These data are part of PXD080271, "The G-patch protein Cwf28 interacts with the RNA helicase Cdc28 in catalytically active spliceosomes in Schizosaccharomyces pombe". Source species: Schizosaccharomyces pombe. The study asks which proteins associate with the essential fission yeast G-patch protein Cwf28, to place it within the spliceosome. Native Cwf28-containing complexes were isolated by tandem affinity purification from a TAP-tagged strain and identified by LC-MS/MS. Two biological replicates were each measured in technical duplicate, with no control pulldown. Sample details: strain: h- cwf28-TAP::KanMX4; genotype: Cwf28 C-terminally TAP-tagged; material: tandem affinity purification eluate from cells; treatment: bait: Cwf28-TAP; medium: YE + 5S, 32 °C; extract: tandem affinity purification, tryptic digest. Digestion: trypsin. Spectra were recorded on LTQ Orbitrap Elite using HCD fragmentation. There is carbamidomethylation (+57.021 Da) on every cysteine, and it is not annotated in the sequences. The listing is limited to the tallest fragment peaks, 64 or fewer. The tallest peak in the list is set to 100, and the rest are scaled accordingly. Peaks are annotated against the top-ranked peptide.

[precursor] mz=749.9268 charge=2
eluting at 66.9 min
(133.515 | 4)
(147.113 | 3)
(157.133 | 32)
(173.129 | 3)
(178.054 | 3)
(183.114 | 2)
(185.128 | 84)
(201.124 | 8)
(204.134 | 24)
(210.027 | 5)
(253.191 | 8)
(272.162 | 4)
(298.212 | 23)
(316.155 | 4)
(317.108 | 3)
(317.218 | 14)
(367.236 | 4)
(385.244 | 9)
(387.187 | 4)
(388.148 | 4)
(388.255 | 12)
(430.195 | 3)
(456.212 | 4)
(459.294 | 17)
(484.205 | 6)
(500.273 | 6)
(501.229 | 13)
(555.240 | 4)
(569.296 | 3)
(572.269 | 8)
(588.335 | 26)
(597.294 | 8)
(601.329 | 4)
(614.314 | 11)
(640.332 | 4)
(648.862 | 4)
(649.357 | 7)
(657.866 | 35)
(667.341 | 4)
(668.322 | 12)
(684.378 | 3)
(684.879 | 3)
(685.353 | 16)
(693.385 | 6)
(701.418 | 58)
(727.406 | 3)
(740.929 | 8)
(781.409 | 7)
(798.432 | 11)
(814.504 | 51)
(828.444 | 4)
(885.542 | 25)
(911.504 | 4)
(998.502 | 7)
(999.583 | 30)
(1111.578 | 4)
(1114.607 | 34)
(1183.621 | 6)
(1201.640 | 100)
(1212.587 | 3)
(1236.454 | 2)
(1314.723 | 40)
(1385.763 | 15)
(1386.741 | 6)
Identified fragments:
  147.113 y1
  157.133 a2
  173.129 int LS-CO
  183.114 int LS-H2O
  185.128 b2
  201.124 int LS
  204.134 y2
  272.162 int ALS
  298.212 b3
  317.108 int SDN
  317.218 y3
  367.236 b4-H2O
  385.244 b4
  387.187 int ALSD
  388.148 int SDNA
  388.255 y4
  430.195 int LSDN
  459.294 y5
  500.273 b5
  588.335 y6
  601.329 y12++
  614.314 b6
  648.862 y13-H2O++
  649.357 y13-NH3++
  657.866 y13++
  667.341 b7-H2O
  668.322 b7-NH3
  684.378 y14-H2O++
  684.879 y14-H2O++ isotope
  685.353 b7
  693.385 y14++
  701.418 y7
  740.929 precursor-H2O++
  781.409 b8-NH3
  798.432 b8
  814.504 y8
  885.542 y9
  999.583 y10
  1114.607 y11
  1183.621 y12-H2O
  1201.640 y12
  1314.723 y13
  1385.763 y14
Potential peptides:
#1 IALSDNAIIEAALGK [99%]
Monoisotopic mass: 1497.8403 Da; Cleavages seen: 14 of 14; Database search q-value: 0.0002; Source protein: Large ribosomal subunit protein uL30C (rpl701, O60143); Taxon: Schizosaccharomyces pombe; Precursor neutral mass: 1497.839 Da; Order taken from the database: none